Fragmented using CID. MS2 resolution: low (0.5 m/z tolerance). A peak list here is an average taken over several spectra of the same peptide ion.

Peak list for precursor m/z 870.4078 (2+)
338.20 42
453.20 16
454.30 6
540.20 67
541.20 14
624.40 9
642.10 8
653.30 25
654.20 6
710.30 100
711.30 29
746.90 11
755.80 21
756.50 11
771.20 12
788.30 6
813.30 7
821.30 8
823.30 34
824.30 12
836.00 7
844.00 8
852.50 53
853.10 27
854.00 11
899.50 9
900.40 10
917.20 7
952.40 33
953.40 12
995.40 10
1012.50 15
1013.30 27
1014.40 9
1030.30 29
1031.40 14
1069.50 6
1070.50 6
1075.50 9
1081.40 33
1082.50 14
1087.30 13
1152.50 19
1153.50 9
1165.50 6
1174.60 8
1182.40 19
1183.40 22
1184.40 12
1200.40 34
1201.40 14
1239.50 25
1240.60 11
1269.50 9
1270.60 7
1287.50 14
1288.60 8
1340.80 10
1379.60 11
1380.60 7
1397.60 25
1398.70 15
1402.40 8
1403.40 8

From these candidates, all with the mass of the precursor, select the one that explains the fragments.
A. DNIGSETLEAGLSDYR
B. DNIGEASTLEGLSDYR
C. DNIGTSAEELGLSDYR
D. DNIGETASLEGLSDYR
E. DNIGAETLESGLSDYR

Candidate C. Counting the matched b and y ions gives 14 for A, 16 for B, 21 for C, 16 for D and 15 for E.

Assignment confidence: confident
Explained peaks:
ion	m/z
y2+	338.20
y3+	453.20
y3+ 13C	454.30
y4+	540.20
y4+ 13C	541.20
b7-NH3+	642.10
y5+	653.30
y5+ 13C	654.20
y6+	710.30
y6+ 13C	711.30
y14++	755.80
b8-NH3+	771.20
b8+	788.30
y15++	813.30
y7+	823.30
y7+ 13C	824.30
b9+	917.20
y8+	952.40
y8+ 13C	953.40
b10-NH3+	1013.30
b10-NH3+ 13C	1014.40
b10+	1030.30
b10+ 13C	1031.40
b11-H2O+	1069.50
y9+	1081.40
y9+ 13C	1082.50
b11+	1087.30
y10+	1152.50
y10+ 13C	1153.50
b12-NH3+	1183.40
b12-NH3+ 13C	1184.40
b12+	1200.40
b12+ 13C	1201.40
y11+	1239.50
y11+ 13C	1240.60
b13-H2O+	1269.50
b13+	1287.50
b13+ 13C	1288.60
y13-H2O+	1379.60
y13+	1397.60
y13+ 13C	1398.70